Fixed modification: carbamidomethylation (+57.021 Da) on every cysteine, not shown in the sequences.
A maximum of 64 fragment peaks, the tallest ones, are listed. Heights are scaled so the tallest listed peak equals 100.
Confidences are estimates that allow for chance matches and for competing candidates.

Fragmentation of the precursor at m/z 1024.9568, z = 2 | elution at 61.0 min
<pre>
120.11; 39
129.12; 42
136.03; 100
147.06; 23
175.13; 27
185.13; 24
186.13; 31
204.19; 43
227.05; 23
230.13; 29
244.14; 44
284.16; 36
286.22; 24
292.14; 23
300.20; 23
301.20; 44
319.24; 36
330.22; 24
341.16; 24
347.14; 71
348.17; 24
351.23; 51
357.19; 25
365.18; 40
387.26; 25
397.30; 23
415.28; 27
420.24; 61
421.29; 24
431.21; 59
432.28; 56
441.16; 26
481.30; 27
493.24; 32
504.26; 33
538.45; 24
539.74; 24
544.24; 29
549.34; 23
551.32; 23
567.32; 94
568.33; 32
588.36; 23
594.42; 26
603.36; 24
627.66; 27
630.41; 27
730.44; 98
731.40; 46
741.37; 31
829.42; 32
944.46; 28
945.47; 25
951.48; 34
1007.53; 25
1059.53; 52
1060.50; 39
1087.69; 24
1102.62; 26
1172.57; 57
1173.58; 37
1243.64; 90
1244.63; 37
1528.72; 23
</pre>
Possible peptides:
- GDGYQGDIAIDDVYFTDGK, 0.99
Calculated monoisotopic mass: 2047.9011 Da; Precursor mass error: -1.0 ppm; Intensity explained: 54%; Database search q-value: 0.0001; Neutral mass: 2047.899 Da
Annotated peaks: {"immonium Y": 136.03, "y6+": 730.44, "y5+": 567.32, "y11+": 1243.64, "y4+": 420.24, "y10+": 1172.57, "y9+": 1059.53, "y6+ M+1": 731.40, "y3-H2O+": 301.20, "y2+": 204.19, "y1-H2O+": 129.12, "a4+": 365.18, "immonium F": 120.11, "y9+ M+1": 1060.50, "y10+ M+1": 1173.58, "y11+ M+1": 1244.63, "y3+": 319.24, "b5-NH3+": 504.26, "y7+": 829.42, "y5+ M+1": 568.33, "a5+": 493.24, "y2-H2O+": 186.13, "b3+": 230.13, "y8+": 944.46, "y4+ M+1": 421.29, "y5-H2O+": 549.34, "y14+": 1528.72, "y1+": 147.06}

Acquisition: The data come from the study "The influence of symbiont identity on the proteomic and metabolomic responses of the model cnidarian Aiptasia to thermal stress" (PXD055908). Sample: Exaiptasia diaphana. The sample was digested using trypsin. These are HCD spectra acquired on Orbitrap Fusion Lumos. Expect fragment mass errors of up to 0.5 m/z.